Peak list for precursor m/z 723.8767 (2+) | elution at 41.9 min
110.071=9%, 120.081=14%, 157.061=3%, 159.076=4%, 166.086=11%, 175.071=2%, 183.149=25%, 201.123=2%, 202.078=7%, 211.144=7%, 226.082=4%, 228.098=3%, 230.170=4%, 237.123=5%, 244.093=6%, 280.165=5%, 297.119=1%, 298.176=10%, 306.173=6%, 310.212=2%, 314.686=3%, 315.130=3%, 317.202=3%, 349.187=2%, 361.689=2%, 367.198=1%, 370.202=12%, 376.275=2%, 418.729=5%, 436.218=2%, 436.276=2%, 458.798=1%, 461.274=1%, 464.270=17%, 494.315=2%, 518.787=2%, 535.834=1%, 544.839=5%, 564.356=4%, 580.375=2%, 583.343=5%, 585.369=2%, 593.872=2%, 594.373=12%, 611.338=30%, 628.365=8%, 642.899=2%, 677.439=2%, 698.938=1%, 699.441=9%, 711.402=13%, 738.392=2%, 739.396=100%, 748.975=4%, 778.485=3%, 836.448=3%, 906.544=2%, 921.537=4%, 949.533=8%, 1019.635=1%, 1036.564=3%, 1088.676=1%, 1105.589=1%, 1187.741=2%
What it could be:
  [+229.1629]-SFFQPISSSAF (0.99)
Mods: a TMT 6/10/11-plex tag on the N-terminus
Molecular formula: C66[13C]4H100N13[15N]O19
Monoisotopic mass: 1445.7394 Da
Precursor mass error: -0.4 ppm
Termini: one end was not made by the enzyme
Order not shown by the fragments: none
Annotated peaks: imm(F) = 120.081, int. SS-H2O = 157.061, int. SA = 159.076, y1 = 166.086, int. SS = 175.071, int. PI-CO = 183.149, int. IS = 201.123, int. PI = 211.144, whole tag = 230.170, y2 = 237.123, int. PIS-H2O = 280.165, int. PIS = 298.176, b1 = 317.202, a2 = 436.276, b2 = 464.270, a3 = 583.343, b3 = 611.338, a4 = 711.402, b4 = 739.396, b5 = 836.448, a6 = 921.537, b6 = 949.533, b7 = 1036.564, b8-H2O = 1105.589

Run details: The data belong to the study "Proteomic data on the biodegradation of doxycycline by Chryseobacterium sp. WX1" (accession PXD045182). Taxonomy: Chryseobacterium sp. P567. Sample conditions: strain: WX1; material: cells; time: 24 h; medium: doxycycline degradation medium. The protein sample was treated with trypsin for digestion. Run on Orbitrap Exploris 480, fragmented with HCD.